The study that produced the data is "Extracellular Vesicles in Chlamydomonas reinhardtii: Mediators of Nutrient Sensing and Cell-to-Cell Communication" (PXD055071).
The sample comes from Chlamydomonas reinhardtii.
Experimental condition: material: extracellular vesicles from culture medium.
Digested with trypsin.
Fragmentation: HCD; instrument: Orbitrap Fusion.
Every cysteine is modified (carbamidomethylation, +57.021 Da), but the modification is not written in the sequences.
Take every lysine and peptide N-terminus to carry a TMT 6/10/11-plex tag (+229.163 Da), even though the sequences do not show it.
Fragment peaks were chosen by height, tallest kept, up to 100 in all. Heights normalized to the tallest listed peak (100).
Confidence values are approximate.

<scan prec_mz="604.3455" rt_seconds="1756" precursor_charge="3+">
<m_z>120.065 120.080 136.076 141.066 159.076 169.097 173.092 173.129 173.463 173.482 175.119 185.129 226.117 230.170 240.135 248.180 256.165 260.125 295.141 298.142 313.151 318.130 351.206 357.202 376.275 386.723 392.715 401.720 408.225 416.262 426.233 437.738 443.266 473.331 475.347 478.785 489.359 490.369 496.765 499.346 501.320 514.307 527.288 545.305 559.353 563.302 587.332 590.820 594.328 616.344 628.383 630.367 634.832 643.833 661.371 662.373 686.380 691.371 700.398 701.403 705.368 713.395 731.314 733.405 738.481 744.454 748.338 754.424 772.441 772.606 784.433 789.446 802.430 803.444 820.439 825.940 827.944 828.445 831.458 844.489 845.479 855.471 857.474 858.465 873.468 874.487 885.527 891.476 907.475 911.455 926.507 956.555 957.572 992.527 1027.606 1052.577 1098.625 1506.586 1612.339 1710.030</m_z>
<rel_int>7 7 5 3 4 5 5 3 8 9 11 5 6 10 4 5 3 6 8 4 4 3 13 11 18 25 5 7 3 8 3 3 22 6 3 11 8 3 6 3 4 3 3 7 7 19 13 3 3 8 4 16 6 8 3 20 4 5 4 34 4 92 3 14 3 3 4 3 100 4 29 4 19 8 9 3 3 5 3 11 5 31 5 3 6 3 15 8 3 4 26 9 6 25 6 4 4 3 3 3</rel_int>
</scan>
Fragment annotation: 175.119 y1; 416.262 y4; 545.305 y5; 616.344 y6; 713.395 y7; 357.202 y7++; 784.433 y8; 392.715 y8++; 855.471 y9; 926.507 y10; 501.320 b3; 630.367 b4; 701.403 b5; 772.441 b6; 885.527 b7; 956.555 b8; 1027.606 b9; 754.424 b6-H2O; 473.331 a3; 169.097 int(AP); 185.129 int(AL); 240.135 int(AAP); 256.165 int(AAL); 298.142 int(PAE); 230.170 whole tag
ID: GTLEAALAAAPAEVAAR 99%
Modifications: only the fixed ones
Elemental formula: C76[13C]4H136N21[15N]O25
Calculated mass: 1810.0152 Da
Precursor error: -0.3 ppm
Intensity explained: 47%
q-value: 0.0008
Protein match: Uncharacterized protein (CHLRE_02g095500v5, A0A2K3E1X2)
Species: Chlamydomonas reinhardtii
Precursor neutral mass: 1810.015 Da